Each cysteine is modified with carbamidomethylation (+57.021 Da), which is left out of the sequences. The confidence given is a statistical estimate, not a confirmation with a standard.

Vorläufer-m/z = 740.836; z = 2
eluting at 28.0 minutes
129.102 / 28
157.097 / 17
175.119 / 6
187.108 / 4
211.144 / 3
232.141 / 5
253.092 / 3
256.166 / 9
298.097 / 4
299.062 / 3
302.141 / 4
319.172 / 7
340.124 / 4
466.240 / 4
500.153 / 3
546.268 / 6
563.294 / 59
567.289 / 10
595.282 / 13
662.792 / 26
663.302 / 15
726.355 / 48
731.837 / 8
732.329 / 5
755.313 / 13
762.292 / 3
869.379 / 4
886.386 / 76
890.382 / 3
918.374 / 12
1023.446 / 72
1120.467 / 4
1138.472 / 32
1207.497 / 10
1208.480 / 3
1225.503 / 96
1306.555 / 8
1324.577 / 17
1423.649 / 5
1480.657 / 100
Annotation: 129.102 (a2), 157.097 (b2), 175.119 (y1), 187.108 (int(VS)), 232.141 (y2), 253.092 (int(DH)), 256.166 (b3), 298.097 (int(HC)), 319.172 (y3), 340.124 (int(SDH)), 466.240 (y4), 500.153 (int(SDHC)), 546.268 (y5-NH3), 563.294 (y5), 567.289 (a6), 595.282 (b6), 662.792 (y11 2+), 726.355 (y6), 731.837 (parent-H2O 2+), 732.329 (parent-NH3 2+), 755.313 (b7), 886.386 (y7), 890.382 (a8), 918.374 (b8), 1023.446 (y8), 1120.467 (y9-H2O), 1138.472 (y9), 1207.497 (y10-H2O), 1208.480 (y10-NH3), 1225.503 (y10), 1306.555 (b12), 1324.577 (y11), 1423.649 (y12), 1480.657 (parent)
Top candidate: GVVSDHCYPFSGR
How sure: secure
Monoisotopic mass: 1479.6565 Da
Explained intensity: 96%
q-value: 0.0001

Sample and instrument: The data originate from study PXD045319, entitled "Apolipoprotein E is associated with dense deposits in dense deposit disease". The analysed material came from Homo sapiens. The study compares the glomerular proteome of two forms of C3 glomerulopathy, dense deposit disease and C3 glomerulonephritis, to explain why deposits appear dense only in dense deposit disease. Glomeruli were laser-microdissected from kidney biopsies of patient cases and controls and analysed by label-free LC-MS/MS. Recorded for this sample: material: laser-microdissected glomeruli (FFPE kidney biopsy). Enzyme: trypsin.